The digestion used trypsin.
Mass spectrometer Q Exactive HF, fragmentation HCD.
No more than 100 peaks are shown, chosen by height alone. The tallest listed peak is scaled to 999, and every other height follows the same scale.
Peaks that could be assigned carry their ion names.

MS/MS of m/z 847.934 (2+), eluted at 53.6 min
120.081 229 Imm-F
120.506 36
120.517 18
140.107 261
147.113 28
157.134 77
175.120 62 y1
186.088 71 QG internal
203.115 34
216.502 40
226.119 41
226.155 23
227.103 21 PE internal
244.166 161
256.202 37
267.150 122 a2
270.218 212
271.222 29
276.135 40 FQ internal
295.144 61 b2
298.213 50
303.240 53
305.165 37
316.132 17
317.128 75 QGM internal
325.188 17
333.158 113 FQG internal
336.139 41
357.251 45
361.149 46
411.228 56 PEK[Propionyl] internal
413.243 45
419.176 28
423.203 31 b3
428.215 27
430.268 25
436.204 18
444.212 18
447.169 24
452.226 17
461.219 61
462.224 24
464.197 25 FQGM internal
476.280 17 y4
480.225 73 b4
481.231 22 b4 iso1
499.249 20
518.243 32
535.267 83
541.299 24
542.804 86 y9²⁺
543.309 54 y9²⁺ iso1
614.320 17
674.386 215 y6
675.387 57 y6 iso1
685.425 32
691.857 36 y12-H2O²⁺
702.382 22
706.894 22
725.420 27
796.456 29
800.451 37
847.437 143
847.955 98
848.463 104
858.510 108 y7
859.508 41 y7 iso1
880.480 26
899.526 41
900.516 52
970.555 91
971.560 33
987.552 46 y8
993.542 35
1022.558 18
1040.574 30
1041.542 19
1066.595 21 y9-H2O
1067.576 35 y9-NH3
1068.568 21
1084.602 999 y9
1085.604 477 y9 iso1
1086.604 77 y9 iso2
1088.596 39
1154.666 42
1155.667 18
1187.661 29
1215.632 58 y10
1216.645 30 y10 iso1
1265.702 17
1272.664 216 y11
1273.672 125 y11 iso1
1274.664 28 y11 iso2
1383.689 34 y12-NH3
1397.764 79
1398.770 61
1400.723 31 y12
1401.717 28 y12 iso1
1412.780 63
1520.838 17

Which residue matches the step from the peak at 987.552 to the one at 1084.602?
The interval measures 97.050 and matches proline (P), residue mass 97.053.

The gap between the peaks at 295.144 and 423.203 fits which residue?
Delta = 128.059; match: glutamine (Q) (residue mass 128.059).

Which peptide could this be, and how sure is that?
FFQGMPEK[Propionyl]PTTTVR
Assignment confidence: strong
Next best: none in contention